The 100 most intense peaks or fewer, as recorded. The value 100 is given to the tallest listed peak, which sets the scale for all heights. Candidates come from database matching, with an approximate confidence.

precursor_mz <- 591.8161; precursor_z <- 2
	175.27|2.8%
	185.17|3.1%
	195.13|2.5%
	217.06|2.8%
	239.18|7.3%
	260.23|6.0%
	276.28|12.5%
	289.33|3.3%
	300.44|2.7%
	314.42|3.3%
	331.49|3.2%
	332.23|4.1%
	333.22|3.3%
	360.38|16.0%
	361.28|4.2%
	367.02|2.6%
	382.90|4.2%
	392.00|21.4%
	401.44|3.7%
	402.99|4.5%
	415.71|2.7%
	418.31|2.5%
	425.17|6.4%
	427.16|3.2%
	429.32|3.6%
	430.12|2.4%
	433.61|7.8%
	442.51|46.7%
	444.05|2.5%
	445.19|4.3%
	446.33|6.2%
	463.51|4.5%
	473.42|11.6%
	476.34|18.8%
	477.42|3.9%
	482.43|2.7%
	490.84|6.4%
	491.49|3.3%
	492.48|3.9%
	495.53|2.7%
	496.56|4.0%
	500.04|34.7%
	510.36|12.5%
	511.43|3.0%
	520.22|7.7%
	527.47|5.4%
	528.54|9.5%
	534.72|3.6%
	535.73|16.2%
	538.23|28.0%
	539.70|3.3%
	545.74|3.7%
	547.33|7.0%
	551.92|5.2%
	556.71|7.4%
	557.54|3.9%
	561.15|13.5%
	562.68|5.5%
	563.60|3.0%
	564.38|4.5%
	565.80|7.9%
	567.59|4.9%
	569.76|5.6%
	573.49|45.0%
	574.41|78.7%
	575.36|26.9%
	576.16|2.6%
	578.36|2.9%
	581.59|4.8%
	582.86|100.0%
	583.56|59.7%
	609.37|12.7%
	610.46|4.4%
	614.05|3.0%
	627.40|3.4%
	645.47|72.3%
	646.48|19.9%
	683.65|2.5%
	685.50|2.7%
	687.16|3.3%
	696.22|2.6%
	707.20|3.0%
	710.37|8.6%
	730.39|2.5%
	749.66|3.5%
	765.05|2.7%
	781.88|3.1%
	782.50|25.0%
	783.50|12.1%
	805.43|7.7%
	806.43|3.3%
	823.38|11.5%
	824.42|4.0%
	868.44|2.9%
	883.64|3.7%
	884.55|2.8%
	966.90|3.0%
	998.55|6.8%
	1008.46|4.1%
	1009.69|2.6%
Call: LADTHATIANR (0.99)
Share of listed intensity explained: 56% | Cleavages seen: 9 of 10 | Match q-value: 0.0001
Peaks accounted for: y_1 (175.27); b_2 (185.17); y_2 (289.33); y_3 (360.38); y_3 iso1 (361.28); y_7^2+ (392.00); y_8^2+ (442.51); y_4 (473.42); y_9^2+ (500.04); a_5 (510.36); b_5 (538.23); y_5 (574.41); y_5 iso1 (575.36); parent-18^2+ (582.86); b_6 (609.37); b_6 iso1 (610.46); y_6-18 (627.40); y_6 (645.47); y_6 iso1 (646.48); b_7 (710.37); y_7 (782.50); y_7 iso1 (783.50); b_8 (823.38); b_8 iso1 (824.42); y_9 (998.55)

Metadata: Species in the dataset: Bathymodiolus thermophilus and Bathymodiolus azoricus. Recorded for this sample: material: gill tissue. Protease: trypsin. The fragment scans are low resolution (about ±0.5 m/z).